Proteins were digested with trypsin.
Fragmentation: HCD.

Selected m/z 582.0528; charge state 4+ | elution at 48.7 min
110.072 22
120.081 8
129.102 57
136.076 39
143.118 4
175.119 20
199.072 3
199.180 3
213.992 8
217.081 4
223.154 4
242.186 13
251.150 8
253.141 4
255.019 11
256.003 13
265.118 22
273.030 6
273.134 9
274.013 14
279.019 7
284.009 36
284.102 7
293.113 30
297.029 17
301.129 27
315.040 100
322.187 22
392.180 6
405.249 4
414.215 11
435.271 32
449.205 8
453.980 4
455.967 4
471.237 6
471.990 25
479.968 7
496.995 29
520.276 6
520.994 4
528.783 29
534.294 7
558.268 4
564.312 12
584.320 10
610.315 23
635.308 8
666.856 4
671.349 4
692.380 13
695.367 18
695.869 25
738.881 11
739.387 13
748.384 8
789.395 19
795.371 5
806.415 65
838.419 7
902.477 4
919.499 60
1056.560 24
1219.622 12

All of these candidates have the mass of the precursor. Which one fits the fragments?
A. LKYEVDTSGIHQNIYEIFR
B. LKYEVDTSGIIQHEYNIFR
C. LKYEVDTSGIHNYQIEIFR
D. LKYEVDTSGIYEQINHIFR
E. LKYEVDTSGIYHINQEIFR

Select E (LKYEVDTSGIYHINQEIFR).

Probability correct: 0.99
Ions assigned: imm H = 110.072; imm F = 120.081; imm Y = 136.076; y(1) = 175.119; internal DT-18 = 199.072; internal DT = 217.081; internal HI-28 = 223.154; b(2) = 242.186; internal HI = 251.150; internal YE-28 = 265.118; internal YH-28 = 273.134; internal YE = 293.113; internal YH = 301.129; y(2) = 322.187; internal YEV = 392.180; b(3) = 405.249; internal IYH = 414.215; y(3) = 435.271; internal GIYH = 471.237; internal KYEV = 520.276; y(8)^2 = 528.783; b(4) = 534.294; y(4) = 564.312; y(9)^2 = 610.315; y(10)^2 = 666.856; y(11)^2 = 695.367; y(11)^2 iso1 = 695.869; y(12)^2 = 738.881; y(12)^2 iso1 = 739.387; b(6) = 748.384; y(6) = 806.415; y(7)-17 = 902.477; y(7) = 919.499; y(8) = 1056.560; y(9) = 1219.622